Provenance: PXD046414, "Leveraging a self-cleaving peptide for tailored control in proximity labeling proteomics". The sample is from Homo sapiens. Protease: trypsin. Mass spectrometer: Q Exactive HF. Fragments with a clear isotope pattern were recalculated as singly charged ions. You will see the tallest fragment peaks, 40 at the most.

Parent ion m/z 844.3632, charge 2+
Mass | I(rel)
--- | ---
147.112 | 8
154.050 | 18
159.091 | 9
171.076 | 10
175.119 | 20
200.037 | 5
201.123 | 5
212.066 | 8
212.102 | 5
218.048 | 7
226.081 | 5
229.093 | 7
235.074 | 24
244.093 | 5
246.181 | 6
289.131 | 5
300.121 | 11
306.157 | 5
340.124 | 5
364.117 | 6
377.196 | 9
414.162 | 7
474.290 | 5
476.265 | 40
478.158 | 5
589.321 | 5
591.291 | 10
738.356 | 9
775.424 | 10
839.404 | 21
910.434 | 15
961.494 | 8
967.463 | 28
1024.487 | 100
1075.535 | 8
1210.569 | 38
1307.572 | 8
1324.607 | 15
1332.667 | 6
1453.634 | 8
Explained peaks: W immonium = 159.091; b2-CH4SO = 171.076; y1 = 175.119; int EN-H2O = 226.081; b2 = 235.074; int EN = 244.093; y2-NH3 = 289.131; y2 = 306.157; b3 = 364.117; y3 = 377.196; b4-CH4SO = 414.162; y4 = 476.265; b4 = 478.158; y5 = 591.291; y6 = 738.356; y7 = 839.404; y8 = 910.434; y9 = 967.463; y10 = 1024.487; y11 = 1210.569; y12-NH3 = 1307.572; y12 = 1324.607; y13 = 1453.634
Candidates, best first: {"SM[Oxidation]ENWGGATFDVAMR": "99%"}
Theoretical neutral mass: 1686.7130 Da
Cleavages seen: 13 of 14
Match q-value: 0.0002
Observed mass: 1686.712 Da
Cleavage: one end was not made by the enzyme
Residues the ladder does not order: S1-M2